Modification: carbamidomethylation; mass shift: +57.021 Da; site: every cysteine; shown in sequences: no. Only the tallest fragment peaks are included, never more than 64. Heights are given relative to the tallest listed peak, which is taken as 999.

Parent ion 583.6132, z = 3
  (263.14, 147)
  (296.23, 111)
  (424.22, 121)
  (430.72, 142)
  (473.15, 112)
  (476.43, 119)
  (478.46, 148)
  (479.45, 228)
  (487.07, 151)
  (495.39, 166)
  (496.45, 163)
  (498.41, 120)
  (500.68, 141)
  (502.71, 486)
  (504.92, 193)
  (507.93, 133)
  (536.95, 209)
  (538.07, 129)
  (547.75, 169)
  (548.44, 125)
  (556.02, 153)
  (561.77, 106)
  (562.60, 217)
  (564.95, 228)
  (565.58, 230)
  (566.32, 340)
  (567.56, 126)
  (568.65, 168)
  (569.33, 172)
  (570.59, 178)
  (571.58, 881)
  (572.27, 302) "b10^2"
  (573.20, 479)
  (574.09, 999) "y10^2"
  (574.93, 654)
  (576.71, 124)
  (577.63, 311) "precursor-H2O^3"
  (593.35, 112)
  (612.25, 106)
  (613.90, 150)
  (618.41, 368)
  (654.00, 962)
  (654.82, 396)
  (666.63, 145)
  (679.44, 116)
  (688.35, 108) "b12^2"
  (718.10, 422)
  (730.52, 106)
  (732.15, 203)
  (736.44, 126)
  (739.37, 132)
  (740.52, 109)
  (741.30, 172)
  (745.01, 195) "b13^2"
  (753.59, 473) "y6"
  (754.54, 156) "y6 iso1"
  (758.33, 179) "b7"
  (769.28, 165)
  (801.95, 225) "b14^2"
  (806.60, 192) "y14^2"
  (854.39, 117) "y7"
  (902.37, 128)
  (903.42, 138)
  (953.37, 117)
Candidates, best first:
1) HMEGFGVHTFTMINK [99%]
Modifications: none; Theoretical neutral mass: 1747.8174 Da; Intensity explained: 22%; Backbone bonds with an ion: 9 of 14; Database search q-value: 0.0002; Source protein: Catalase (KP509_26G052400, A0A8T2RNQ5); Residues whose order the peaks leave open: M2-F5, G6-V7, T11-M12

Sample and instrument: The sample is from Ceratopteris richardii. Sample conditions: run type: fraction series; material: frond extract; extract: native extract, size exclusion chromatography. Protease: trypsin. Measurements were performed with Orbitrap Fusion as the instrument. Low-resolution MS/MS; allow 0.5 m/z on fragment masses.